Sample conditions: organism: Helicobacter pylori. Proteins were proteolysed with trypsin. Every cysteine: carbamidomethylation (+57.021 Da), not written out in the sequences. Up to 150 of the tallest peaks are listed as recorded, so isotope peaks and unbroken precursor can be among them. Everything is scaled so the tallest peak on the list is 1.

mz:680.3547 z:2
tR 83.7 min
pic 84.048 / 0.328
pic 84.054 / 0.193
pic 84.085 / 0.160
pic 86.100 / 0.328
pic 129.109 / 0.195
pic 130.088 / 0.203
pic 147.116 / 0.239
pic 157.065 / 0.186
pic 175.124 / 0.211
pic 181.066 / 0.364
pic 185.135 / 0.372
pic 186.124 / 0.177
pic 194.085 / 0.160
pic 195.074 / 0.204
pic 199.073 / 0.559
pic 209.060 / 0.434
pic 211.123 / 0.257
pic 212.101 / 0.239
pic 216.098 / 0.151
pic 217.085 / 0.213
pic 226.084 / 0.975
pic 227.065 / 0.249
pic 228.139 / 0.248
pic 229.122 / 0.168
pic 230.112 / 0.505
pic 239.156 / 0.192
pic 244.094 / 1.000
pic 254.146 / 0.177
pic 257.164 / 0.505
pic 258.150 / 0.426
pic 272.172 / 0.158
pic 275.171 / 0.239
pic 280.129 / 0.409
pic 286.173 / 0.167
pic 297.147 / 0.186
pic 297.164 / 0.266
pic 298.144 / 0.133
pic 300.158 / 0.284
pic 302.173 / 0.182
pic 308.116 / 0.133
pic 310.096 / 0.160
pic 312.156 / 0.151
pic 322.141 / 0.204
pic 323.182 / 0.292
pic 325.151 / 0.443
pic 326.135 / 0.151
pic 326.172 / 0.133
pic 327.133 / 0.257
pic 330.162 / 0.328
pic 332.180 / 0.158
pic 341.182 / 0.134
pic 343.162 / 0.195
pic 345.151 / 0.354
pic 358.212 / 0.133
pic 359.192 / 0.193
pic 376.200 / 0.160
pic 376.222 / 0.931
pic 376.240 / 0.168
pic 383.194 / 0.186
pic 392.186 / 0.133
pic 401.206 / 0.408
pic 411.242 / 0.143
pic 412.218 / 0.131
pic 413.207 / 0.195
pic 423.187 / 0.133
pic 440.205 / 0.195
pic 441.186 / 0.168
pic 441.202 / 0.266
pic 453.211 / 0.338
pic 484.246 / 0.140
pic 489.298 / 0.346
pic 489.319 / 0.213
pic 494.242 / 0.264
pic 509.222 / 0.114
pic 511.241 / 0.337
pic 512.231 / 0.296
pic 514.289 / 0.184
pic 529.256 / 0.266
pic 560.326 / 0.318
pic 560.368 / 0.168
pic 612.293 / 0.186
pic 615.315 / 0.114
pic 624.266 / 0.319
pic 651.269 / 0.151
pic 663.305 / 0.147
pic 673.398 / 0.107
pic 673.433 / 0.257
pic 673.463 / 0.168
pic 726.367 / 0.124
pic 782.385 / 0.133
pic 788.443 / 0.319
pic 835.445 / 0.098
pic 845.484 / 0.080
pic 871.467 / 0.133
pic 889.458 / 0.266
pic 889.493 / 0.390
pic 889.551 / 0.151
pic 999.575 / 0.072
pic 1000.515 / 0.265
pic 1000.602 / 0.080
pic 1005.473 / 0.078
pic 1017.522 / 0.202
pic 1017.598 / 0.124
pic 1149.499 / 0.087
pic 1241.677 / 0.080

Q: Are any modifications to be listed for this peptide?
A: No, there is none to report.

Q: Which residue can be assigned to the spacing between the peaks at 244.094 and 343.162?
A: Gap: 99.068 | Match: valine (V) | Residue mass: 99.068

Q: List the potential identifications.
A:
1. ENVQTDLAITQK - 99%

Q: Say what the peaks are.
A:
m/z 244.094: b2
m/z 226.084: b2-H2O
m/z 376.222: y3
m/z 325.151: b3-H2O
m/z 258.150: y2-NH3
m/z 401.206: TDLA internal
m/z 889.493: y8
m/z 489.298: y4
m/z 453.211: b4-H2O
m/z 788.443: y7
m/z 300.158: DLA internal
m/z 1000.515: y9-NH3
m/z 673.433: y6
m/z 227.065: b2-NH3
m/z 275.171: y2
m/z 130.088: y1-NH3
m/z 343.162: b3
m/z 359.192: y3-NH3
m/z 216.098: a2
m/z 326.135: b3-NH3
m/z 358.212: y3-H2O

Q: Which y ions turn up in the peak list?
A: y2, y3, y4, y6, y7 and y8.

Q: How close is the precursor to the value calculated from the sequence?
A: We calculate m/z 680.3594, so the error is -6.8 ppm.

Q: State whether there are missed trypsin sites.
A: It has none.

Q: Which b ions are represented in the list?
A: b2 and b3.